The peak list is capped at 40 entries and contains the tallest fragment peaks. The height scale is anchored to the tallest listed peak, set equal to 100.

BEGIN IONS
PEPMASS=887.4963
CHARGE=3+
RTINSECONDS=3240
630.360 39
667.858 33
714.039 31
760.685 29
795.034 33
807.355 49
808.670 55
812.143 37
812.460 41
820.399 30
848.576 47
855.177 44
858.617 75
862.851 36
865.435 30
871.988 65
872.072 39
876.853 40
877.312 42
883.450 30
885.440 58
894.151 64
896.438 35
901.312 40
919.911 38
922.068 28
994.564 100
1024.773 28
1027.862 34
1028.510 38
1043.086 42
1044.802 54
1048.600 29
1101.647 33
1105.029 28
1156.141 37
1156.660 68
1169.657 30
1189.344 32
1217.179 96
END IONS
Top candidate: NLPEIPRNINIGDISIKVPNLPSF
Certainty: possible
Measured neutral mass: 2659.467 Da
Labelled peaks:
b16-NH3++	871.988
y10	1101.647
b21++	1156.141
y22++	1217.179

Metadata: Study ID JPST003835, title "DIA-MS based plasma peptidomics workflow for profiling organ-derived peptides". Source species: Mus musculus. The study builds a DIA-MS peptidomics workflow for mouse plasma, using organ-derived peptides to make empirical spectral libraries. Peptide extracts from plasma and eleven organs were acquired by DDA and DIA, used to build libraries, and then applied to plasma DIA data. Sample details: material: plasma; extract: endogenous peptide extract. Undigested sample; no protease applied. These spectra were measured on timsTOF HT.